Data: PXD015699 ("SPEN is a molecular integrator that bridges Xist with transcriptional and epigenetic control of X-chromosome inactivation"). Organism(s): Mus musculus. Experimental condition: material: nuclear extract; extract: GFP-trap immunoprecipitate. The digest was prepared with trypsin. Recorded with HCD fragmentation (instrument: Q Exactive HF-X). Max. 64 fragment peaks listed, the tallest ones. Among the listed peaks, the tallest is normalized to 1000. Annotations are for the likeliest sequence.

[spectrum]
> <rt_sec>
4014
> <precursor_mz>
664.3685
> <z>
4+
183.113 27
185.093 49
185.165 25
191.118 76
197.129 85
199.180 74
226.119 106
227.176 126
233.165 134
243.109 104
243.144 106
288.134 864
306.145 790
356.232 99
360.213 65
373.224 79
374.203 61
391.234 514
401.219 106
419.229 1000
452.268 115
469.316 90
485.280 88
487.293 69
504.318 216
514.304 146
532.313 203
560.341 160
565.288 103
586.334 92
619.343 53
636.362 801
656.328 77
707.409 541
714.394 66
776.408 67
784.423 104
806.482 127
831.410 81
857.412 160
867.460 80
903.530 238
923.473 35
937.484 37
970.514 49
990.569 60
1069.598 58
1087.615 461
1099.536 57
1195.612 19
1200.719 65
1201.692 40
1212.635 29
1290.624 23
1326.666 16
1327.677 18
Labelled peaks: y_5 (560.34), y_6 +F (707.41), y_7 +V (806.48), y_8 +P (903.53), y_8++ (452.27), y_9 +S (990.57), y_10 +P (1087.62), b_2 +NQ (243.11), b_8 (857.41), b_10 +LE (1099.54), b_11 +L (1212.64), b_12 +N (1326.67), b_14++ +KL (784.42), y_10-H2O (1069.60), b_16-H2O++ (867.46), internal LNK (356.23), internal LNKL (469.32), b_12 iso1 (1327.68)
Peptide: NQDKGISNLELNKLPSPVFAQTLK
Estimated confidence: 0.99
Modified residues: none; Theoretical neutral mass: 2653.4439 Da; Mass error: +0.4 ppm; Matched intensity: 28%; Cleavages seen: 11 of 23; Measured neutral mass: 2653.445 Da